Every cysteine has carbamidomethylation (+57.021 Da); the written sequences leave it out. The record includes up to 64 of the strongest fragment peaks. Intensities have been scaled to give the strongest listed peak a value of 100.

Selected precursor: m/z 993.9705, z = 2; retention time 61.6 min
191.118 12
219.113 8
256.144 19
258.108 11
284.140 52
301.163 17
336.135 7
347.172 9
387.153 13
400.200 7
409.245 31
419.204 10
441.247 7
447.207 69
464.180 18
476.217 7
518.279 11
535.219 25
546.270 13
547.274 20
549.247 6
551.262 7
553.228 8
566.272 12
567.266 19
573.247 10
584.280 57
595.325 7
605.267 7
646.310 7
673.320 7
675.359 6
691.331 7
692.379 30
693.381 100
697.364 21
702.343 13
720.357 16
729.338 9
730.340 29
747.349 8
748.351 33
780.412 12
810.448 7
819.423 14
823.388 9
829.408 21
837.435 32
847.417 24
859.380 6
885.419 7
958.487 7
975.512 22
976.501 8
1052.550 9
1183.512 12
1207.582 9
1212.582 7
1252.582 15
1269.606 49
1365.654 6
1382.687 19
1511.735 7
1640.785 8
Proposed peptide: AFQEEIGCNQLLHNGEK
Probability: 0.99
Modified residues: only the fixed ones
Elemental formula: C84H131N25O29S
Theoretical neutral mass: 1985.9265 Da
Precursor mass error: -0.0 ppm
Intensity explained: 24%
Backbone bonds with an ion: 10 of 16
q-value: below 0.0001
Source protein: Peptidase M20 dimerisation domain-containing protein (g.19009, A0A1B6G8F7)
Measured neutral mass: 1985.926 Da
Fragment annotation:
ion	m/z
y5	584.28
y11	1269.61
y6	697.36
y12	1382.69
y11-NH3	1252.58
internal QEE	387.15
a2	191.12
y5-H2O	566.27
b3	347.17
y9	1052.55
y14	1640.79
b2	219.11
y7	810.45
b4	476.22
y13	1511.74
y10	1212.58
y12-NH3	1365.65

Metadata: Sample conditions: organism: Cuerna striata; material: spermatostyles (pooled from several males); extract: SDS-PAGE gel slice, in-gel tryptic digest; fraction: gel slice 3. Cleavage enzyme: trypsin. Note that the instrument was Orbitrap Fusion Lumos.